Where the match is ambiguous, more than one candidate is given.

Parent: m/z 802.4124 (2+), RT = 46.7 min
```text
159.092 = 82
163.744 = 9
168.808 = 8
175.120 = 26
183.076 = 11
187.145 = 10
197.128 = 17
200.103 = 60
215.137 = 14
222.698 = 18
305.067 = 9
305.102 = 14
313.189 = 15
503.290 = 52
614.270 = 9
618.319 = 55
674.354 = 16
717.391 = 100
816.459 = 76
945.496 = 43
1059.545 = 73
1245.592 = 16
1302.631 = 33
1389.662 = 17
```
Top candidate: LTSGWNEVVDTNLR
ID confidence: near certain
Formula: C69H110N20O24; Theoretical neutral mass: 1602.8002 Da; Mass error: +6.3 ppm; Intensity explained: 76%; Bonds covered: 9 of 13; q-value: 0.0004; Source protein: MICOS complex subunit MIC60 (SMACR_01581, A0A8S9A589); Protein positions: 494-507
Ions assigned: 175.120 y1 | 503.290 y4 | 618.319 y5 | 717.391 y6 | 816.459 y7 | 945.496 y8 | 1059.545 y9 | 1302.631 y11 | 1389.662 y12 | 215.137 b2 | 197.128 b2-H2O | 187.145 a2 | 159.092 Imm-W

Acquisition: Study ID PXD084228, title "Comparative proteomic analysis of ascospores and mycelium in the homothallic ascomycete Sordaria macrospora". organism=Sordaria macrospora. Conditions of this sample: genotype: wild type; medium: SWG medium. The digesting enzyme was trypsin. Fragmentation by HCD; spectra measured on Q Exactive HF.